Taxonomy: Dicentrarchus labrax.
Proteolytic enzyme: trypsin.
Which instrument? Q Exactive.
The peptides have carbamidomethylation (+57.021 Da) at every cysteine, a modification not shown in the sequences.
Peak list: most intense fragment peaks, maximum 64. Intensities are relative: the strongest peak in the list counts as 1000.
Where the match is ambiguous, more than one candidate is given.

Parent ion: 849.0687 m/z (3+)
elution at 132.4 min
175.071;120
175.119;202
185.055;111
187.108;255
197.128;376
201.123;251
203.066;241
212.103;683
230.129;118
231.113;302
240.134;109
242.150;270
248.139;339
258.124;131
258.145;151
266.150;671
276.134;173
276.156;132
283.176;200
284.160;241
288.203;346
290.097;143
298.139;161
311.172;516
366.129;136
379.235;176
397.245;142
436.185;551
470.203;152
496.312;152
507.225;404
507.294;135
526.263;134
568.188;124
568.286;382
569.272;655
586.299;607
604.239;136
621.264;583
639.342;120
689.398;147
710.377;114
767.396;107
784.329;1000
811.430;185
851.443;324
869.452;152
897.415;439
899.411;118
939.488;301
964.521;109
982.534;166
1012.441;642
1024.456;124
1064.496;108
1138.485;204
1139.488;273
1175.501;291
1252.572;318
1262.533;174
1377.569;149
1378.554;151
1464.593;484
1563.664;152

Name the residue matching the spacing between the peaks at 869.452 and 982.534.
It works out to 113.082, which fits leucine or isoleucine (L/I) (residue mass 113.084).

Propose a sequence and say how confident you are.
1. QFPNVPVSIVSDSYDIYNACEK (prob. 0.99)

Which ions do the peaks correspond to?
276.156 (y2), 436.185 (y3), 507.225 (y4), 621.264 (y5), 784.329 (y6), 897.415 (y7), 1012.441 (y8), 1175.501 (y9), 1262.533 (y10), 1377.569 (y11), 1464.593 (y12), 1563.664 (y13), 276.134 (b2), 586.299 (b5), 869.452 (b8), 982.534 (b9), 258.145 (y2-H2O), 604.239 (y5-NH3), 258.124 (b2-H2O), 470.203 (b4-NH3), 568.286 (b5-H2O), 569.272 (b5-NH3), 851.443 (b8-H2O), 964.521 (b9-H2O), 248.139 (a2), 175.071 (int SD-CO), 185.055 (int SD-H2O), 187.108 (int VS), 197.128 (int VP), 201.123 (int SI), 203.066 (int SD), 212.103 (int PN), 266.150 (int PVS-H2O), 284.160 (int PVS), 290.097 (int SDS), 311.172 (int PNV), 366.129 (int DSY), 397.245 (int PVSI), 496.312 (int PVSIV), 507.294 (int PNVPV)